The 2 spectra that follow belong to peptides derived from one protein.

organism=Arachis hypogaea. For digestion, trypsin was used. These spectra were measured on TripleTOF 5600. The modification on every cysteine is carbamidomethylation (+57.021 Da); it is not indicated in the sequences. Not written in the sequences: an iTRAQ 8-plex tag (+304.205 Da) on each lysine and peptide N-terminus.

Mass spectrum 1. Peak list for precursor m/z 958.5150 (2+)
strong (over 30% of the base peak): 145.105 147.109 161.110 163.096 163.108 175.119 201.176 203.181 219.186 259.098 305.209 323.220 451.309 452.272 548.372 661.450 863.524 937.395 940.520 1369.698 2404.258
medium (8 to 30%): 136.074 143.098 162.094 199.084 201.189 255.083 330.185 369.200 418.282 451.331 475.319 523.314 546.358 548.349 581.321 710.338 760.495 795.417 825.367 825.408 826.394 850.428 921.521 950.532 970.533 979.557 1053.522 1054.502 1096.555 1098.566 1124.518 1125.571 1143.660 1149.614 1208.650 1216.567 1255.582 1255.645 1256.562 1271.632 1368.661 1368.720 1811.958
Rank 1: FEEDLDAMLPK 0.99
Ions assigned: y2 = 548.372; b1 = 452.272; y5 = 863.524; cleaved tag = 305.209; y3 = 661.450; b6 = 1053.522; b2 = 581.321; b8 = 1255.582; b9 = 1368.661; b4 = 825.408

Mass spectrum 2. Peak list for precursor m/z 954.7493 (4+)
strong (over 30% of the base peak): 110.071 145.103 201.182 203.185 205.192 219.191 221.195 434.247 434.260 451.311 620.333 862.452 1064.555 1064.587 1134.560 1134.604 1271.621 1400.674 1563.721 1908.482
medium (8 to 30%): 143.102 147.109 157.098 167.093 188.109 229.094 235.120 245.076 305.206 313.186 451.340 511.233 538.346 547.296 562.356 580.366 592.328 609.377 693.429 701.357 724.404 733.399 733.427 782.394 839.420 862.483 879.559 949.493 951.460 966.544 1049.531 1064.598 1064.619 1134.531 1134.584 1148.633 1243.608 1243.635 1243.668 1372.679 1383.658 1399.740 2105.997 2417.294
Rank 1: EWLESQGHEYIVTDDKEGPDSVLEK 0.99
Ions assigned: b9 = 1400.674; y1 = 451.311; imm H = 110.071; b2 = 620.333; b10 = 1563.721; b8 = 1271.621; b4 = 862.452; b1 = 434.260; precursor²⁺ = 1908.482; b7 = 1134.584; b3 = 733.427; a9 = 1372.679; a8 = 1243.635; y2 = 580.366; b5 = 949.493; y5 = 879.559; y8 = 1148.633; y2-H2O = 562.356; a2 = 592.328; b9-NH3 = 1383.658

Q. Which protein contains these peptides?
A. Formate dehydrogenase, mitochondrial (Ahy_A05g022553, A0A444Z225).

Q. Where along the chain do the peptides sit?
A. EWLESQGHEYIVTDDKEGPDSVLEK (66-90), FEEDLDAMLPK (242-252).

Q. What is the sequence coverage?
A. A total of 36 of 383 residues (9%).